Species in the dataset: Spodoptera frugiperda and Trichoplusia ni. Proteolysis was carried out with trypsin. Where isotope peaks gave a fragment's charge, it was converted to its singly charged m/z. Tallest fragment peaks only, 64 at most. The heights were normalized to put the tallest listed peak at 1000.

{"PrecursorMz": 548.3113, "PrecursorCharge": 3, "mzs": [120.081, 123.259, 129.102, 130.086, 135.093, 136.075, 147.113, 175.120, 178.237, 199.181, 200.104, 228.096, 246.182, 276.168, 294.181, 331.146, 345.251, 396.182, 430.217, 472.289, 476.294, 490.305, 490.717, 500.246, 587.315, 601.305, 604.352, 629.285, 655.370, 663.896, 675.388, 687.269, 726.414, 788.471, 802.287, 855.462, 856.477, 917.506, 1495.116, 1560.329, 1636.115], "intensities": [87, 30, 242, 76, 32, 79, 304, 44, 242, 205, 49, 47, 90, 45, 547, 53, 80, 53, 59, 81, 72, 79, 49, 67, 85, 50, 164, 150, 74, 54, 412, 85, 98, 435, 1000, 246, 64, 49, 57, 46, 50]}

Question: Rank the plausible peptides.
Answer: ILKGENAELAQMVVK [99%]

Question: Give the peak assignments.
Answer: {"y7": 788.471, "y6": 675.388, "y1": 147.113, "b8": 855.462, "y1-H2O": 129.102, "a2": 199.181, "y5": 604.352, "b7": 726.414, "y2": 246.182, "y5-NH3": 587.315, "y3": 345.251, "y1-NH3": 130.086, "b6": 655.370, "y4": 476.294, "AQM internal": 331.146, "AQ internal": 200.104, "y8": 917.506}

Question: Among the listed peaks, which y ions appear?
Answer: y1, y2, y3, y4, y5, y6, y7 and y8.